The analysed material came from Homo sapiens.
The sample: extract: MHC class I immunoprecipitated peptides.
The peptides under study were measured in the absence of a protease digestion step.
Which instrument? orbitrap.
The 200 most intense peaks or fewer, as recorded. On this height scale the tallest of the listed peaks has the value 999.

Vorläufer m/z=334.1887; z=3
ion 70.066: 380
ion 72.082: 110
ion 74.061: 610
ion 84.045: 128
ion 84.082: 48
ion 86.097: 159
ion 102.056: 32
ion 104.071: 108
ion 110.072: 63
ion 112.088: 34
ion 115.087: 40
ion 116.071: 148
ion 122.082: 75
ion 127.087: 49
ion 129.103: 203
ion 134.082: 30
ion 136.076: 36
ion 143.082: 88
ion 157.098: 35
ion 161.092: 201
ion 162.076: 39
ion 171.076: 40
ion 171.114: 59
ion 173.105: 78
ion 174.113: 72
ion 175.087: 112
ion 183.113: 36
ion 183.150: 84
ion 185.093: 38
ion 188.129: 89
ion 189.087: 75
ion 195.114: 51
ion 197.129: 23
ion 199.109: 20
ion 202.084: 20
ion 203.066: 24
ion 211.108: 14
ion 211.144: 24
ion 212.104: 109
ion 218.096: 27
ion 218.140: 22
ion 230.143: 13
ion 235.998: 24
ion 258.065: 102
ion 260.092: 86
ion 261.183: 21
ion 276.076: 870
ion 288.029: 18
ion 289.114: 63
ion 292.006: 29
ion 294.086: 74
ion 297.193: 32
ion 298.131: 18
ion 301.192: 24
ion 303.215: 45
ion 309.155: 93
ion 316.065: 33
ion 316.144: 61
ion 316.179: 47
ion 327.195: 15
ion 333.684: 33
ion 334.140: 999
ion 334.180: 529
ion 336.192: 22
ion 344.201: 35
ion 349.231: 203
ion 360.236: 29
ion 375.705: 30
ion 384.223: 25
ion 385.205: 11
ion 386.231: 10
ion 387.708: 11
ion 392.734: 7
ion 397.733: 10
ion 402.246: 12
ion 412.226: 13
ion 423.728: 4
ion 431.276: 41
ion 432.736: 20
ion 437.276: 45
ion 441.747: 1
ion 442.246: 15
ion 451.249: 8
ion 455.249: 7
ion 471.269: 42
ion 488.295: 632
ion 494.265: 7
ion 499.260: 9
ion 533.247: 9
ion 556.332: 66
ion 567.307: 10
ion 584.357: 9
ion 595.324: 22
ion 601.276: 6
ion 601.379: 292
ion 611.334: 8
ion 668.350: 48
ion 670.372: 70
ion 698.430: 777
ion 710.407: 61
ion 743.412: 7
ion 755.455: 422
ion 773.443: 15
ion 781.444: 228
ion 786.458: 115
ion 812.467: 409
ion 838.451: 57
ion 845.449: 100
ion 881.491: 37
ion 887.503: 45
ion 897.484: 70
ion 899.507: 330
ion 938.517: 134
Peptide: TSGGPLGQKR
Probability: 99%
Close rivals: none close
Modified residues: none
Theoretical neutral mass: 999.5461 Da
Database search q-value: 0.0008
Protein: Platelet-activating factor acetylhydrolase IB subunit beta (PAFAH1B1, P43034)
Measured neutral mass: 999.544 Da
Residues the ladder does not order: K9-R10
Marked peaks:
mz,ion
698.430,y_6
488.295,y_4
74.061,a_1
755.455,y_7
812.467,y_8
70.066,immonium P
899.507,y_9
601.379,y_5
161.092,a_2
86.097,immonium L/I
84.045,immonium Q-NH3
212.104,internal GGP
183.150,internal PL-CO
189.087,b_2
171.114,internal LG
84.082,immonium K-NH3
303.215,y_2
471.269,y_4-NH3
431.276,y_3
171.076,b_2-H2O
881.491,y_9-H2O
112.088,immonium R-NH3
211.144,internal PL
301.192,y_5^2+
202.084,internal SGG
584.357,y_5-NH3
441.747,y_9-NH3^2+